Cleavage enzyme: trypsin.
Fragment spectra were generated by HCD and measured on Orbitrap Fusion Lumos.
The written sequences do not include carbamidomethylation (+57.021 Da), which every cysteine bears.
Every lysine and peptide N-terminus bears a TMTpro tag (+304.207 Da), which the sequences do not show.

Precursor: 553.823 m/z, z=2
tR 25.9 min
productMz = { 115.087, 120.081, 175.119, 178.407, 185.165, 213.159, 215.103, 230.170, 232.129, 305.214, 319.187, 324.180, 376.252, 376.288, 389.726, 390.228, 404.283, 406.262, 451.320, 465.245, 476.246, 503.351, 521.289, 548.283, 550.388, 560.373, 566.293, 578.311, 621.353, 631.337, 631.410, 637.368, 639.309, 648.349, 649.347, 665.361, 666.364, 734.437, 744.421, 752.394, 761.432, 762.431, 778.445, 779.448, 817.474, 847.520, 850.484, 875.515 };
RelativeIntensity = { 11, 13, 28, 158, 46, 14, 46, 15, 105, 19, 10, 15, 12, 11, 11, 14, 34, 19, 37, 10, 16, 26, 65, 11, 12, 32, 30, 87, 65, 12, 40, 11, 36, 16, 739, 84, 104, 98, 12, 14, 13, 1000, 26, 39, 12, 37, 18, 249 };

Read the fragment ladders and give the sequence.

Since the precursor at m/z 553.823 has charge 2+, its neutral mass is 1105.631 Da.

Reading from the N-terminal end, the b series starts at a proton (1.007):
b1 406.262: +405.255 = T with the terminal +304.21
b2 521.289: +115.027 = D
b3 578.311: +57.022 = G
b4 649.347: +71.036 = A
b5 762.431: +113.084 = L/I
b6 875.515: +113.084 = L/I
Interval from the last b ion to the full peptide (MH+ less H2O): 213.11 = possibly G + R, or N + V (order not shown)

The steps fix TDGALL(213.11 Da), where a mass stands for residues that they leave open. I and L are not distinguished.

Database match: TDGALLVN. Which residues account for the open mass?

The gap of 213.11 is VN, calculated 213.111.
Whole peptide: calculated 1105.630 Da, measured 1105.631.

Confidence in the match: 99%
Explained peaks: 762.431 b5 | 649.347 b4 | 875.515 b6 | 232.129 y2 | 734.437 a5 | 578.311 b3 | 521.289 b2 | 621.353 a4 | 185.165 internal LV-CO | 215.103 y2-NH3 | 847.520 a6 | 305.214 cleaved tag | 406.262 b1 | 213.159 internal LV | 744.421 b5-H2O | 631.337 b4-H2O